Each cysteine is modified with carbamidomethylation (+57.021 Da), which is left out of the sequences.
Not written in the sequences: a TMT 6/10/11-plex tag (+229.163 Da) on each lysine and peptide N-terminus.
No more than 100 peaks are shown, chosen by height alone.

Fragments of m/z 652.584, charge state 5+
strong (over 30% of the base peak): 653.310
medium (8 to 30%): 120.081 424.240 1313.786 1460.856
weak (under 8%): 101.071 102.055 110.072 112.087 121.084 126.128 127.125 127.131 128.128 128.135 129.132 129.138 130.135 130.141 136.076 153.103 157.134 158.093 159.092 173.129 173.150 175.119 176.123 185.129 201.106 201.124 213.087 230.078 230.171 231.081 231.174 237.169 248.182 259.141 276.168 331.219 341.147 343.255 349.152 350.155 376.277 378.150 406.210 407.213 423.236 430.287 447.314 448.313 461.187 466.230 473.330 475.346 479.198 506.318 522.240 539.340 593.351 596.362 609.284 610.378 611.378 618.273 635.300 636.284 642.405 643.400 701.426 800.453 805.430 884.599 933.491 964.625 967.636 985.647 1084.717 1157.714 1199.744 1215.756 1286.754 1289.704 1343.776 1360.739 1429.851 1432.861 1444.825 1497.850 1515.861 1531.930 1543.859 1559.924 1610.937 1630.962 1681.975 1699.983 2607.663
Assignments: 376.277 y1 | 539.340 y2 | 596.362 y3 | 800.453 y5 | 1157.714 y6 | 1286.754 y7 | 1343.776 y8 | 1444.825 y9 | 1515.861 y10 | 1699.983 y12 | 331.219 b1 | 430.287 b2 | 884.599 b4 | 985.647 b5 | 1084.717 b6 | 1199.744 b7 | 1313.786 b8 | 1460.856 b9 | 1559.924 b10 | 1630.962 b11 | 1497.850 y10-18 | 1610.937 y11-18 | 1681.975 y12-18 | 967.636 b5-18 | 1432.861 a9 | 1531.930 a10 | 157.134 internal AL-28 | 173.129 internal TV-28 | 185.129 internal AL | 201.124 internal TV | 230.078 internal DN | 102.055 immonium E | 120.081 immonium F | 136.076 immonium Y | 230.171 whole tag | 126.128 tag reporter | 127.125 tag reporter | 127.131 tag reporter | 128.128 tag reporter | 128.135 tag reporter | 129.132 tag reporter | 129.138 tag reporter | 130.135 tag reporter | 130.141 tag reporter | 121.084 immonium F 13C | 231.081 internal DN 13C | 231.174 whole tag 13C
ID: TVPKTVDNFVALATGEKGFGYK, probability 99%
Modifications: only the fixed ones | Formula: C140[13C]16H248N30[15N]4O40 | Backbone bonds with an ion: 19 of 21 | Protein match: Peptidyl-prolyl cis-trans isomerase B (PPIB, P23284) | Order taken from the database: P3-K4, G18-F19

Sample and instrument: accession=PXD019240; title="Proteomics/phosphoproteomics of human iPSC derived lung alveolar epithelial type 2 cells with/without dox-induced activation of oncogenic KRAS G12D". The analysed material came from Homo sapiens. Conditions of this sample: strain: iPSC line with NKX2-1 GFP and SFTPC tdTomato reporters; material: iPSC-derived alveolar epithelial type 2 cells; genotype: doxycycline-inducible KRAS G12D in AAVS1; extract: whole proteome; tmt mix: doxycycline vs vehicle. Cleavage enzyme: trypsin. Analysis was carried out on Q Exactive HF-X. Note that fragments of known charge are reported as if singly charged.